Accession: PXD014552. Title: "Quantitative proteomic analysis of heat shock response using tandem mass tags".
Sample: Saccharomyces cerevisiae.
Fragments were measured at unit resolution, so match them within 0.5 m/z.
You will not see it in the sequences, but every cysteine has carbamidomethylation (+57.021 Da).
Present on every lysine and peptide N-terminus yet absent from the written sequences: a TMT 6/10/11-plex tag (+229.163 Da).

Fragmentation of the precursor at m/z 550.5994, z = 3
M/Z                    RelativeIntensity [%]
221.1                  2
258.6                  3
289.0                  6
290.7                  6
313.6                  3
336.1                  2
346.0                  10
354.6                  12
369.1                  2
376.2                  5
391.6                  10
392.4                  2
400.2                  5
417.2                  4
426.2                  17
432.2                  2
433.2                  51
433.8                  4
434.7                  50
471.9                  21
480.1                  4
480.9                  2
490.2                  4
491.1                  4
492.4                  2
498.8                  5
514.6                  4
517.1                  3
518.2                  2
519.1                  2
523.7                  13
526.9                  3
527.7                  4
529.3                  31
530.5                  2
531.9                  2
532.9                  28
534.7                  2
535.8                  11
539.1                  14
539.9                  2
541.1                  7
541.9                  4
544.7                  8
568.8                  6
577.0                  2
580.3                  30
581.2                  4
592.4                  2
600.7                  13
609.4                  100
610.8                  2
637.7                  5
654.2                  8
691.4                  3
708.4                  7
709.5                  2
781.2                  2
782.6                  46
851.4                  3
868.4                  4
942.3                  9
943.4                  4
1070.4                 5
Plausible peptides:
1. NM[Oxidation]YQCQM[Oxidation]GK | 99%
Modified residues: oxidation on M2 and oxidation on M7 | Formula: C62[13C]8H114N16[15N]2O21S3 | Mass error: -0.8 ppm | Protein: DNA-directed RNA polymerase I subunit RPA135 (RPA135, P22138)
Marked peaks: y1 +K at 376.2, y2 +G at 433.2, y3 +M[Oxidation] at 580.3, y3²⁺ at 290.7, y4 +Q at 708.4, y4²⁺ at 354.6, y5 +C at 868.4, y5²⁺ at 434.7, y6²⁺ +Q at 498.8, b3 +NM[Oxidation]Y at 654.2, b4²⁺ +Q at 391.6, b5 +C at 942.3, b5²⁺ at 471.9, b6 +Q at 1070.4, b6²⁺ at 535.8, b7²⁺ +M[Oxidation] at 609.4, b8²⁺ +G at 637.7, b7-H2O²⁺ or b7-NH3²⁺ at 600.7, y3+i at 581.2, y4+i at 709.5, b5+i at 943.4